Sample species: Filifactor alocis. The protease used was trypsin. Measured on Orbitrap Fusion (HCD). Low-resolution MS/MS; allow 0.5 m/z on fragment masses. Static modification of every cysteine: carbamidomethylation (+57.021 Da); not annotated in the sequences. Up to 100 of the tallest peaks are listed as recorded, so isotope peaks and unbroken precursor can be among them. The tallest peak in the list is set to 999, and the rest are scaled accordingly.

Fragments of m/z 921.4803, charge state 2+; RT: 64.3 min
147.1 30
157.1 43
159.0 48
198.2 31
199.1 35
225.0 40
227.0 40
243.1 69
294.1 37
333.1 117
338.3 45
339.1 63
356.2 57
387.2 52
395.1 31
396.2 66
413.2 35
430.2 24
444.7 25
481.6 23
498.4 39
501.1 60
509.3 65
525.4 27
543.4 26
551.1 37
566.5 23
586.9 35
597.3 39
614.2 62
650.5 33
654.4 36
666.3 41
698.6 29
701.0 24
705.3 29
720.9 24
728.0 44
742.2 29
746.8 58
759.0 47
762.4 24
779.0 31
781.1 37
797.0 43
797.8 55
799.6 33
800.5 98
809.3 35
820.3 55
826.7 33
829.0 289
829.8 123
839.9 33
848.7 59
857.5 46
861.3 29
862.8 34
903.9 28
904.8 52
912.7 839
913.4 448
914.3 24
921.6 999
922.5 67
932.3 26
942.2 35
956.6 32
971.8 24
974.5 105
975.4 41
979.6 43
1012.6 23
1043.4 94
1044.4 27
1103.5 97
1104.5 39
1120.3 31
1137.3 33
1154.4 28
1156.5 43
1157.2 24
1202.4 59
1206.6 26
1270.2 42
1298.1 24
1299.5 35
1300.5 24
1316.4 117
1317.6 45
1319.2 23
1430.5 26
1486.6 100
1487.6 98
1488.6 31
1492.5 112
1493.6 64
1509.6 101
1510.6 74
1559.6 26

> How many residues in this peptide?
The peptide is 15 residues long.

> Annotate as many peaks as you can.
mz,ion
147.1,y1
333.1,y2
705.3,y5
861.3,y6
974.5,y7
1103.5,y8
1316.4,y10
1486.6,y12
800.5,y13(2+)
243.1,b2
356.2,b3
413.2,b4
1509.6,b13
1299.5,y10-NH3
225.0,b2-H2O
339.1,b3-NH3
395.1,b4-H2O
396.2,b4-NH3
509.3,b5-NH3
1492.5,b13-NH3
912.7,prec-H2O(2+)
913.4,prec-NH3(2+)
159.0,Imm-W
975.4,y7+i
1104.5,y8+i
1300.5,y10-NH3+i
1317.6,y10+i
1487.6,y12+i
1493.6,b13-NH3+i
1510.6,b13+i

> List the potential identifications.
  QNLGINVELRNEEWK, probability 0.99

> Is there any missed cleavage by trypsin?
After R10; 1 in total.

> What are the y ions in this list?
y1, y2, y5, y6, y7, y8, y10, y12 and y13.

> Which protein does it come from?
ABC transporter, substrate-binding protein, family 5 (HMPREF0389_00804, D6GQ29), residues 413 to 427.

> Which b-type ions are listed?
b2, b3, b4 and b13.